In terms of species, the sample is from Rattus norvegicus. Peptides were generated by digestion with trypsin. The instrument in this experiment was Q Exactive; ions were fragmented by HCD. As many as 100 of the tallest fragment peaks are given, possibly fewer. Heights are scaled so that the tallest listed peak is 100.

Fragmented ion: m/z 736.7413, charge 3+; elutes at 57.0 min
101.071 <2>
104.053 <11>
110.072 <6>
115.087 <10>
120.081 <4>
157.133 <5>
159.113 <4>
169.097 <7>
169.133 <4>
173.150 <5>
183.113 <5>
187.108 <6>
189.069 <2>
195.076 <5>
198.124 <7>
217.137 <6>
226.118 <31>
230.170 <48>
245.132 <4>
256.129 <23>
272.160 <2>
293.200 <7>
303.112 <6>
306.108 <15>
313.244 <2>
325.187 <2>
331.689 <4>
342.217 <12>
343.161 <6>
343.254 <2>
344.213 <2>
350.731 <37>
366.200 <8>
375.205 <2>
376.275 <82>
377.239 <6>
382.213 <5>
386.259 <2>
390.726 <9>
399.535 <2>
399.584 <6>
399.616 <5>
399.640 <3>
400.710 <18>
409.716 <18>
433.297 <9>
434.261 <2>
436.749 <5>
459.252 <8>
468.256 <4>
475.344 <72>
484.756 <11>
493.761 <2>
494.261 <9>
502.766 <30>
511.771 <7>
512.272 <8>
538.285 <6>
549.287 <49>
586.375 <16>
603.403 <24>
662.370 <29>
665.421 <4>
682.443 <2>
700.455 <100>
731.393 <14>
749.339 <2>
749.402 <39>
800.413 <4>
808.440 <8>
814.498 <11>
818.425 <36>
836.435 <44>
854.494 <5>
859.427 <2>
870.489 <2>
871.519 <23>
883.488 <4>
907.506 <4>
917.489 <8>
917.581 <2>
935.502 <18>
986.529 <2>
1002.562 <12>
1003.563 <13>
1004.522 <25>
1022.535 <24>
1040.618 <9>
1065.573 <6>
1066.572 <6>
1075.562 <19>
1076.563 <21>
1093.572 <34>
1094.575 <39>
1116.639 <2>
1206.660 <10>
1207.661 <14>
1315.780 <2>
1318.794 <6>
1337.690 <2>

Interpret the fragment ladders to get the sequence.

The precursor at m/z 736.7413 with charge 3+ has a neutral mass of 2207.202 Da.

y ladder from the C-terminus, baseline water + proton = 19.018:
y1 376.275: +357.257 = K(+229.16)
y2 475.344: +99.069 = V
y3 603.403: +128.059 = Q
y4 700.455: +97.052 = P
y5 814.498: +114.043 = N
y6 871.519: +57.021 = G
y7 1002.562: +131.043 = M
Remainder from the last y ion to MH+: 1205.65 = a gap, not read here

Beginning at a proton (1.007), read the b ions from the N-terminus:
b1 377.239: +376.232 = F with the terminal +229.16
b2 434.261: +57.022 = G
b3 549.287: +115.026 = D
b4 662.370: +113.083 = L/I
b5 749.402: +87.032 = S
b6 836.435: +87.033 = S
b7 935.502: +99.067 = V
b8 1022.535: +87.033 = S
b9 1093.572: +71.037 = A
b10 1206.660: +113.088 = L/I
b11 1337.690: +131.030 = M

Peptide match [+229.1629]-FGDLSSVSAIMGNPQVK[+229.1629]; calc. mass 2207.203 Da. Note that the steps do not separate L from I.

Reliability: 0.99
Peak annotations: y1+ at 376.275, y2+ at 475.344, y3+ at 603.403, y4+ at 700.455, y4++ at 350.731, y5+ at 814.498, y6+ at 871.519, y7+ at 1002.562, b1+ at 377.239, b2+ at 434.261, b3+ at 549.287, b4+ at 662.370, b5+ at 749.402, b6+ at 836.435, b7+ at 935.502, b8+ at 1022.535, b9+ at 1093.572, b10+ at 1206.660, b11+ at 1337.690, y3-NH3+ at 586.375, y4-H2O+ at 682.443, y4-NH3++ at 342.217, y6-NH3+ at 854.494, b5-H2O+ at 731.393, b6-H2O+ at 818.425, b7-H2O+ at 917.489, b8-H2O+ at 1004.522, b9-H2O+ at 1075.562, a6+ at 808.440, a7+ at 907.506, a9+ at 1065.573, internal SV-CO at 159.113, internal SV-H2O at 169.097, internal SV at 187.108, internal MG at 189.069, internal PQ-CO at 198.124, internal IM-CO at 217.137, internal PQ at 226.118, internal IM at 245.132, internal SAI at 272.160, internal MGN at 303.112, internal PQV at 325.187, immonium Q at 101.071, immonium M at 104.053, immonium F at 120.081, cleaved tag at 230.170, y7+ M+1 at 1003.563, a9+ M+1 at 1066.572, b9-H2O+ M+1 at 1076.563, b9+ M+1 at 1094.575, b10+ M+1 at 1207.661